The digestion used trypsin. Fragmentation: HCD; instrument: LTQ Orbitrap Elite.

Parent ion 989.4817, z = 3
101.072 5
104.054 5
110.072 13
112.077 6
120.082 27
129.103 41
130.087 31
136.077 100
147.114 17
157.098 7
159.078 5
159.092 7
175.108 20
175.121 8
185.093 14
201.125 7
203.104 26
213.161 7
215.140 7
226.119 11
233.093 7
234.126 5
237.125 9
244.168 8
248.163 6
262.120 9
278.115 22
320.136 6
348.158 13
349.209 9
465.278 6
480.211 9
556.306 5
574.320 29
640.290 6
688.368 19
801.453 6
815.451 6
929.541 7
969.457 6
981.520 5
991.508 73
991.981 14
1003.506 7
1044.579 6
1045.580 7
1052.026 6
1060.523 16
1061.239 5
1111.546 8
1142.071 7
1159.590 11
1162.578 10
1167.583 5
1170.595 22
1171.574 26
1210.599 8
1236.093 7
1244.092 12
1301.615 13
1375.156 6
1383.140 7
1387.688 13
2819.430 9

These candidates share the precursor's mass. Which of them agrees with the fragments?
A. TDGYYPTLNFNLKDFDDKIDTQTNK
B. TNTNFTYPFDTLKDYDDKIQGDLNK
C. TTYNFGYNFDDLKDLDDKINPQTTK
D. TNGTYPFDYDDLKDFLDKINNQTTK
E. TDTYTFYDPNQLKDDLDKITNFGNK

(C)
Number of matched b and y ions: 1 for A, 1 for B, 19 for C, 4 for D and 1 for E.

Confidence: 99%
Marked peaks: imm. Y at 136.077, y1-H2O at 129.103, y1-NH3 at 130.087, y5 at 574.320, imm. F at 120.082, b2 at 203.104, int. YN at 278.115, y20(2+) at 1170.595, y3(2+) at 175.108, y6 at 688.368, y1 at 147.114, y18(2+) at 1060.523, b2-H2O at 185.093, b3-H2O at 348.158, y12 at 1387.688, y21(2+) at 1244.092, int. PQ at 226.119, y10 at 1159.590, y3 at 349.209, int. NF at 262.120, b4 at 480.211, y19(2+) at 1142.071, y9 13C at 1045.580, y17(2+) at 1003.506, y8 at 929.541, y8(2+) at 465.278, y7 at 801.453, y9 at 1044.579, y18-NH3(2+) at 1052.026, y2 at 248.163, y5-H2O at 556.306, imm. Q at 101.072, int. NF-CO at 234.126